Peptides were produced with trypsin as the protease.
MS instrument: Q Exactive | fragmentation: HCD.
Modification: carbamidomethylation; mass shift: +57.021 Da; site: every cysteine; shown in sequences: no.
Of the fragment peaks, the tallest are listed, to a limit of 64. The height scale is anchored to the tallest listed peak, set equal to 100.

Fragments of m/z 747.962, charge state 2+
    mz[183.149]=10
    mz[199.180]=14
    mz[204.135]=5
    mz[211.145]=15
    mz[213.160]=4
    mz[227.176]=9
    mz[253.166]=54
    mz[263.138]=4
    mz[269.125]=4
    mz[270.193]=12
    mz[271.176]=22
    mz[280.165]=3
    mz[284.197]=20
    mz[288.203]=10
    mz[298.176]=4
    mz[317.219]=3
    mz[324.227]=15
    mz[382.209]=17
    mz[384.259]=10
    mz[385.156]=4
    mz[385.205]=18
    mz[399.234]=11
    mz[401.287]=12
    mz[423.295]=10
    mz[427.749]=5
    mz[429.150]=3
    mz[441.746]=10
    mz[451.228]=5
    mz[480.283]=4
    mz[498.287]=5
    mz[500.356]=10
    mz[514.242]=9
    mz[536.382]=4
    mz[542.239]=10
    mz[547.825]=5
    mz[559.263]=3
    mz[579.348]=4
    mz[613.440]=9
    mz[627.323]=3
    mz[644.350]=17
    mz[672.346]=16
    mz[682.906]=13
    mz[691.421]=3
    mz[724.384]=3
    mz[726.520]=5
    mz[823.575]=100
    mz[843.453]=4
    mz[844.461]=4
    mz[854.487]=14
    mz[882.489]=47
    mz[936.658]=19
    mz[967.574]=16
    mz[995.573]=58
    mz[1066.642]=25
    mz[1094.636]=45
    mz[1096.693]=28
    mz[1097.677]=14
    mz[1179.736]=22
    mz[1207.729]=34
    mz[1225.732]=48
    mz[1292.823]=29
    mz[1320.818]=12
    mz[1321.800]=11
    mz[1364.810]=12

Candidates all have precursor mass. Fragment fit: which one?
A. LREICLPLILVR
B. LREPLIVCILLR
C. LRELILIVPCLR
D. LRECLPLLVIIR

Candidate D: LRECLPLLVIIR. b and y ion matches: 14 for A, 11 for B, 9 for C and 23 for D.

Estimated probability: 99%
Peak annotations:
mz,ion
183.149,internal LP-28
199.180,internal LL-28
211.145,internal LP
213.160,internal LV
227.176,internal LL
253.166,b2-17
270.193,b2
271.176,y2-17
288.203,y2
324.227,internal LPL
382.209,b3-17
384.259,y3-17
385.205,b6^2
399.234,b3
401.287,y3
423.295,internal PLLV
441.746,b7^2
498.287,b8^2
500.356,y4
536.382,internal PLLVI
542.239,b4-17
547.825,b9^2
559.263,b4
613.440,y5
644.350,a5
672.346,b5
682.906,y11-17^2
691.421,y11^2
726.520,y6
823.575,y7
854.487,a7
882.489,b7
936.658,y8
967.574,a8
995.573,b8
1066.642,a9
1094.636,b9
1096.693,y9
1207.729,b10
1225.732,y10
1320.818,b11
1364.810,y11-17